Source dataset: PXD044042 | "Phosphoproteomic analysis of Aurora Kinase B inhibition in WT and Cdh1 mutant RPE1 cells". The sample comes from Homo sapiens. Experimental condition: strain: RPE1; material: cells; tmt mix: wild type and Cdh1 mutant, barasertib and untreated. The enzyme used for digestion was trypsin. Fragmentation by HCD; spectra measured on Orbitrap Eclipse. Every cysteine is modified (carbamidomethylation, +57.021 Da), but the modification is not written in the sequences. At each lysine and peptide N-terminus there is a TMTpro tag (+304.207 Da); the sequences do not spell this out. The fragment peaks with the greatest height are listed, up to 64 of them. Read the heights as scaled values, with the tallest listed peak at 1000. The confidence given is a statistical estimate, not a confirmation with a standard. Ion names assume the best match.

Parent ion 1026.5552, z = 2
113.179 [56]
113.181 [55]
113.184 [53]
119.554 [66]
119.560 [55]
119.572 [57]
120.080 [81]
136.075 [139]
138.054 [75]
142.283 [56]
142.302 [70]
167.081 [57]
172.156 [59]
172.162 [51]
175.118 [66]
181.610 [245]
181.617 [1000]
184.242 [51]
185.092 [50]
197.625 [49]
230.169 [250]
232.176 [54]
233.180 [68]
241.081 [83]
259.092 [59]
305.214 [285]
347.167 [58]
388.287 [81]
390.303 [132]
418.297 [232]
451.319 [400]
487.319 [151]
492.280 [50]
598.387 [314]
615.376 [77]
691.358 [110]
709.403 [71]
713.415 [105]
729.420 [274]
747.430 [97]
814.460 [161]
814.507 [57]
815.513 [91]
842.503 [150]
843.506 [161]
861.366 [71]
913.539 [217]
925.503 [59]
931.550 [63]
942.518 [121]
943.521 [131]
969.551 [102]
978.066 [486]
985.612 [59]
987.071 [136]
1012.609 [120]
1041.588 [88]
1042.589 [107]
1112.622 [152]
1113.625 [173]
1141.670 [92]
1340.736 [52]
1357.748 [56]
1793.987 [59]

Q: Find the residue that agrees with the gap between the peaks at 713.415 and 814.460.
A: The gap amounts to 101.045; the matching residue is threonine (T) at residue mass 101.048.

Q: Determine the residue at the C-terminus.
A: Lysine, i.e. K.

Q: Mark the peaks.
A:
451.319: y1
598.387: y2
713.415: y3
814.460: y4
942.518: y5
1041.588: y6
1112.622: y7
418.297: b1
487.319: b2-H3PO4
615.376: b3-H3PO4
729.420: b4-H3PO4
842.503: b5-H3PO4
913.539: b6-H3PO4
1012.609: b7-H3PO4
390.303: a1
120.080: immonium F
305.214: tag ion
843.506: b5-H3PO4 M+1
943.521: y5 M+1
1042.589: y6 M+1
1113.625: y7 M+1

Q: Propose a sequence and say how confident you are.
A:
* LS[+79.9663]QNIAVQTDFK: 99%